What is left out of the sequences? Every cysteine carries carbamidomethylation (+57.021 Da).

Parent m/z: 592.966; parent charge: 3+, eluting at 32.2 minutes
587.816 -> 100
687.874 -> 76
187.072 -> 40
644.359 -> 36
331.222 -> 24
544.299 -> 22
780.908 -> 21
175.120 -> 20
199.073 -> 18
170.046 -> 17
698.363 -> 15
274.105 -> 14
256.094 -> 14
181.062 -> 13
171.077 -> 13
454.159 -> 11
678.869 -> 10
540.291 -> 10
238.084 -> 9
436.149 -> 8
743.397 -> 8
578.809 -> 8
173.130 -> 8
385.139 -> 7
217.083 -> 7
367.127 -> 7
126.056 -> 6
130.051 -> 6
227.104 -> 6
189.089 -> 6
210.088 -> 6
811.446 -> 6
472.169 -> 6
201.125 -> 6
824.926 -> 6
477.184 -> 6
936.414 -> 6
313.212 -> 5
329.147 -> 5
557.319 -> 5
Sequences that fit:
#1 Q(deam)SGESLSSTALGTPERR, 99%
Chemical formula: C71H121N23O30
Bonds covered: 9 of 16
Source protein: Transcription factor SOX-5 (SOX5, P35711)
Taxon: Homo sapiens
Assigned peaks:
- y11++, 587.816
- y13++, 687.874
- int(GE), 187.072
- y12++, 644.359
- y2, 331.222
- y10++, 544.299
- y15++, 780.908
- y1, 175.120
- b2-H2O, 199.073
- y6-NH3, 698.363
- b3, 274.105
- b3-H2O, 256.094
- y13-H2O++, 678.869
- y4-NH3, 540.291
- y14-H2O++, 743.397
- y11-H2O++, 578.809
- int(SL-CO), 173.130
- b4-H2O, 385.139
- b2, 217.083
- int(PE), 227.104
- a2, 189.089
- y7-NH3, 811.446
- b5-H2O, 472.169
- int(SL), 201.125
- y2-H2O, 313.212
- y4, 557.319

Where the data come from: The sample is from Homo sapiens. Enzymatic digestion was performed using trypsin. The technique used to fragment the peptides was HCD.